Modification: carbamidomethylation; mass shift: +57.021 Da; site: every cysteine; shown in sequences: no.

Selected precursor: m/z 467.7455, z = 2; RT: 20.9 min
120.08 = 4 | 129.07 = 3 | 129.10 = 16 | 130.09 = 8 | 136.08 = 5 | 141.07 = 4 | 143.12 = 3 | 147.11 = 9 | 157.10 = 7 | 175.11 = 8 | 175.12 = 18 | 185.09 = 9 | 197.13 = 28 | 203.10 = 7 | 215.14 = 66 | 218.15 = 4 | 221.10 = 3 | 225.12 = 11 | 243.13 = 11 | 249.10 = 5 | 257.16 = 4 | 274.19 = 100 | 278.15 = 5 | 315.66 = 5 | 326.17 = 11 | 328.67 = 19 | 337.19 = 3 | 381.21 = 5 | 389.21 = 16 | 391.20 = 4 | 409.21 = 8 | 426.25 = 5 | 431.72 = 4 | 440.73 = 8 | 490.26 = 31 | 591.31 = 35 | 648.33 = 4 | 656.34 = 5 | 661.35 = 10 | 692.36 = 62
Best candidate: ELTTTDVR
Match confidence: 0.99
Competing matches: nothing close
Mods: none
Chemical formula: C38H67N11O16
Precursor error: -0.3 ppm
Backbone bonds with an ion: 6 of 7
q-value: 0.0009
Order not shown by the fragments: E1-L2
Annotation: {"175.12": "y1 +R", "274.19": "y2 +V", "389.21": "y3 +D", "490.26": "y4 +T", "591.31": "y5 +T", "692.36": "y6 +T", "243.13": "b2 +EL", "257.16": "y2-NH3", "225.12": "b2-H2O", "326.17": "b3-H2O", "215.14": "a2", "175.11": "int(TT-CO)", "185.09": "int(TT-H2O)", "203.10": "int(TT)"}

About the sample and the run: Sample conditions: organism: human gut microbiota; material: fecal microbes (stool). The protease here was trypsin. Spectra were acquired by HCD fragmentation; the instrument was Orbitrap Fusion.